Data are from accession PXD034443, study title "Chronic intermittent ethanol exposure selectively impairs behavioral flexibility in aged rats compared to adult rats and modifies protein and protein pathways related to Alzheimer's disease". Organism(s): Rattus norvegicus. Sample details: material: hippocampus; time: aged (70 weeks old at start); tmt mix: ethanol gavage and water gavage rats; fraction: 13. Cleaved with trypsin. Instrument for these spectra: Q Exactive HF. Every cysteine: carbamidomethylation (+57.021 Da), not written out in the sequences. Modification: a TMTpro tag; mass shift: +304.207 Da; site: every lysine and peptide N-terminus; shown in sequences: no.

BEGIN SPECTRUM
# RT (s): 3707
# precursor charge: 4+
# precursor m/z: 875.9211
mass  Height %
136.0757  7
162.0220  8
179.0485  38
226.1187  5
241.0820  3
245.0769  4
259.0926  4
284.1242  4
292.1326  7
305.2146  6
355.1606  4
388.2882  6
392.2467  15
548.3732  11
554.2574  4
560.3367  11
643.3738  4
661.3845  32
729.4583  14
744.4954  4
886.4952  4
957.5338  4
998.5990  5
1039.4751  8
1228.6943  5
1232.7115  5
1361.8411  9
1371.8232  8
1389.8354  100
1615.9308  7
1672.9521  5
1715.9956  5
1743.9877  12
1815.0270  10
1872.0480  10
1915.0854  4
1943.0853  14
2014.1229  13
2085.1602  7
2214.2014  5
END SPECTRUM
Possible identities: {"SPATPQAKPEGAAGAAAEEEEDEYSGGLC": 0.99}
Mods: only the fixed ones
Theoretical neutral mass: 3499.6546 Da
Bonds covered: 17 of 28
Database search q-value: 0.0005
Protein: Gamma-soluble NSF attachment protein (Napg, A6IXL2)
Protein positions: 284-312
Species: Rattus norvegicus
Neutral mass: 3499.655 Da
Order taken from the database: P2-A3, P5-Q6, P9-E10, E19-G27
Peak assignments: b8 = 1389.84; y1 = 179.05; b4 = 661.38; b1 = 392.25; int PQAK = 729.46; b15 = 1943.09; b16 = 2014.12; b12 = 1743.99; b3 = 560.34; b13 = 1815.03; b14 = 1872.05; a8 = 1361.84; b8-H2O = 1371.82; b17 = 2085.16; immonium Y = 136.08; b10 = 1615.93; y2 = 292.13; cleaved tag = 305.21; b11 = 1672.95; b18 = 2214.20; int PQ = 226.12; a12 = 1716.00; int PEGA = 355.16; b6 = 886.50; b4-H2O = 643.37; int ED = 245.08; a15 = 1915.09; b7 = 957.53; int PEG = 284.12; int EE = 259.09; int EE-H2O = 241.08